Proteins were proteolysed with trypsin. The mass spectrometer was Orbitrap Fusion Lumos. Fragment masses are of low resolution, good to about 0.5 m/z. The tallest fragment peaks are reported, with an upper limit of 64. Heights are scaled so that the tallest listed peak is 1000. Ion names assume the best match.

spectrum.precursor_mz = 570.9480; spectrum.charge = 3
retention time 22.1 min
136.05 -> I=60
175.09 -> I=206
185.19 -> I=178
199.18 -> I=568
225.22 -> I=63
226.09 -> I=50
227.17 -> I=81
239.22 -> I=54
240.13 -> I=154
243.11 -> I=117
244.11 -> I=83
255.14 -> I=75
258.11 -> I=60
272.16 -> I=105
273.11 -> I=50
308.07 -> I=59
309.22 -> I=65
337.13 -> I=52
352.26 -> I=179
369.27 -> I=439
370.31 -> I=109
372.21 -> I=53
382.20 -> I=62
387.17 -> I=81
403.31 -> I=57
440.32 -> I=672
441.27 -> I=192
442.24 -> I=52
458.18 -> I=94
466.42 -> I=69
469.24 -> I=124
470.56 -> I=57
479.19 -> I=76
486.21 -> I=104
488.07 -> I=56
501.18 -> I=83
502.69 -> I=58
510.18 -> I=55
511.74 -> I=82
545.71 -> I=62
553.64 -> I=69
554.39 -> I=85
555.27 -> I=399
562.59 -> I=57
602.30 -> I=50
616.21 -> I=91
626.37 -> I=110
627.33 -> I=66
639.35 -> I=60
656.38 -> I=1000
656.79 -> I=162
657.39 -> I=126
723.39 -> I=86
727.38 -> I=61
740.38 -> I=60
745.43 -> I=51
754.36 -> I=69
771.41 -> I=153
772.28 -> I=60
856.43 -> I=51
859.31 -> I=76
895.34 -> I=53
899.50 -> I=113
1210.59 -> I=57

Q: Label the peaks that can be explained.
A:
y1	175.09
y3^2	185.19
a2	199.18
b2	227.17
y2-NH3	255.14
y2	272.16
y3-NH3	352.26
y3	369.27
y3+i	370.31
y4	440.32
y4+i	441.27
b8^2	486.21
y5	555.27
y6	626.37
y7-NH3	723.39
b6	727.38
y7	740.38
b7	856.43

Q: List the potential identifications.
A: LIEKENEDNADAPPR (very strong, 99%)

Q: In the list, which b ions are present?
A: b2, b6, b7 and b8.

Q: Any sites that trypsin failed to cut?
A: Uncut after K4; total 1.